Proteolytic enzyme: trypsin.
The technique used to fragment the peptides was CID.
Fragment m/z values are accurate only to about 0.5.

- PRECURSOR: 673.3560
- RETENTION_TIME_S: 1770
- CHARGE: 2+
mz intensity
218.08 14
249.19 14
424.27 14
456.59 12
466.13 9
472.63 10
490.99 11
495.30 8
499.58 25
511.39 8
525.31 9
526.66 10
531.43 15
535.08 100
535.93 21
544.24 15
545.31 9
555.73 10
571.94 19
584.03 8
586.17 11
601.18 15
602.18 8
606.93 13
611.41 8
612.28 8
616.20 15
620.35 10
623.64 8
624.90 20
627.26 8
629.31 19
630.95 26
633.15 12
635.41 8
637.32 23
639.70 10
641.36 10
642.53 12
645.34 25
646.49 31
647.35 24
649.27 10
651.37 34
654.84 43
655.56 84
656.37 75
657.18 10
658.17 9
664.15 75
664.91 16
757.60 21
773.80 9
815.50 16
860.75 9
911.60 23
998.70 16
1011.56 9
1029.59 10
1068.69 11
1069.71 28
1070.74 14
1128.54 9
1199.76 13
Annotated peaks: y5 = 531.43, y6 = 646.49, y8 = 911.60, y8^2 = 456.59, y9 = 998.70, y10 = 1069.71, b7 = 815.50, b9 = 1029.59, b10 = 1128.54, b11 = 1199.76, b9-H2O = 1011.56, a2 = 249.19, p-H2O^2 = 664.15, y10 isotope = 1070.74
First choice: YIASHQN[Deamidated]LTVAK - 65% or YIASHQ[Deamidated]NLTVAK - 35%
These differ only in where the modification sits.